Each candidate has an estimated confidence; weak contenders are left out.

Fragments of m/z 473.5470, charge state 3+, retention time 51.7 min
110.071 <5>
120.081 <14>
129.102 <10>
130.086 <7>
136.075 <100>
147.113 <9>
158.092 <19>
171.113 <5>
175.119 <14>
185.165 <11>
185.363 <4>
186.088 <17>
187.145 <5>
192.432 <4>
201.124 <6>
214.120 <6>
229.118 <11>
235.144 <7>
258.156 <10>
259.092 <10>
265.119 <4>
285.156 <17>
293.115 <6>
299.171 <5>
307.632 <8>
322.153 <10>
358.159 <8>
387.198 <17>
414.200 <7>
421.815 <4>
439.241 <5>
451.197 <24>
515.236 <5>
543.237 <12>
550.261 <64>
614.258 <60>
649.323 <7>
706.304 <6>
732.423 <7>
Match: NAVEEYVYEM(ox)R, probability 99%
Modified residues: oxidation on M10; Elemental formula: C61H91N15O22S; Precursor mass error: +0.6 ppm; Matched intensity: 79%; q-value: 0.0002
Matched peaks:
y1	175.119
y2	322.153
y3	451.197
y4	614.258
y4++	307.632
b2	186.088
b3	285.156
b4	414.200
b5	543.237
b6	706.304
y2-CH4SO	258.156
y3-CH4SO	387.198
y4-CH4SO	550.261
a2	158.092
int AV	171.113
int VE-CO	201.124
int VE	229.118
int EE	259.092
int EY-CO	265.119
int EY	293.115
int VEE	358.159
imm(Y)	136.075

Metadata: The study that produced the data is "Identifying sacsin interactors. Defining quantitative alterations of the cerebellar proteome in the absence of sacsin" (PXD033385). Species listed for the study: Homo sapiens and Mus musculus. Conditions of this sample: strain: C57BL/6; material: cerebellum; genotype: wild type; extract: whole tissue lysate (8 M urea); method: Orbitrap Exploris 480. The sample was digested using trypsin. Fragmentation used: HCD.